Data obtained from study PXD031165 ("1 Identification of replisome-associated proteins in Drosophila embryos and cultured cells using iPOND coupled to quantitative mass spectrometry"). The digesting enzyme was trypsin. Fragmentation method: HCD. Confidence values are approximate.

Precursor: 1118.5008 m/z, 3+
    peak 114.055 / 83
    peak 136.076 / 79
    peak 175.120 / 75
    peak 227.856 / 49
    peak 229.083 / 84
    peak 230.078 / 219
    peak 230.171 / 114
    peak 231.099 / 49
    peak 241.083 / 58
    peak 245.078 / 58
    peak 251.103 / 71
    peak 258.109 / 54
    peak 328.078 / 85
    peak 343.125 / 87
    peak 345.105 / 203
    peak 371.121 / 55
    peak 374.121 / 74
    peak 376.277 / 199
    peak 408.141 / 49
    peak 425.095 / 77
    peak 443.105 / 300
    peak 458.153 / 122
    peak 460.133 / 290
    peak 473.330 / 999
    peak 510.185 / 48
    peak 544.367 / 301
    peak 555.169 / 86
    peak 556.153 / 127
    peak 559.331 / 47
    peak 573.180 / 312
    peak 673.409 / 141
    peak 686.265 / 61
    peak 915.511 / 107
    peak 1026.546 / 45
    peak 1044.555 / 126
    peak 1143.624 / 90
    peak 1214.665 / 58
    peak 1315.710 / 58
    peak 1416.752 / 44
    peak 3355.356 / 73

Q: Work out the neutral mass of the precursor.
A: By the relation M = (m/z − 1.00728) × 3, M is 3352.481 Da.

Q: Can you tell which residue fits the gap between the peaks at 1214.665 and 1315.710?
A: The separation is 101.045, consistent with threonine (T) at residue mass 101.048.

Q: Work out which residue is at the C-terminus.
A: Lysine, K.

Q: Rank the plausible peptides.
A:
* (+42.01)-ADNDDLLDYEDEEQTETTAVENQEAPK(+229.16)	confident

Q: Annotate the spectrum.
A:
- 114.06: b1
- 136.08: Y immonium
- 229.08: b2
- 230.08: int DN
- 230.17: whole tag
- 231.10: int TE
- 245.08: int ED
- 258.11: int EQ
- 343.13: b3
- 345.11: int DND
- 374.12: int EDE
- 376.28: y1
- 408.14: int DYE
- 458.15: b4
- 460.13: int DNDD
- 473.33: y2
- 544.37: y3
- 555.17: b5-18
- 556.15: b5-17
- 573.18: b5
- 673.41: y4
- 686.27: b6
- 915.51: y6
- 1026.55: y7-18
- 1044.56: y7
- 1143.62: y8
- 1214.67: y9
- 1315.71: y10
- 1416.75: y11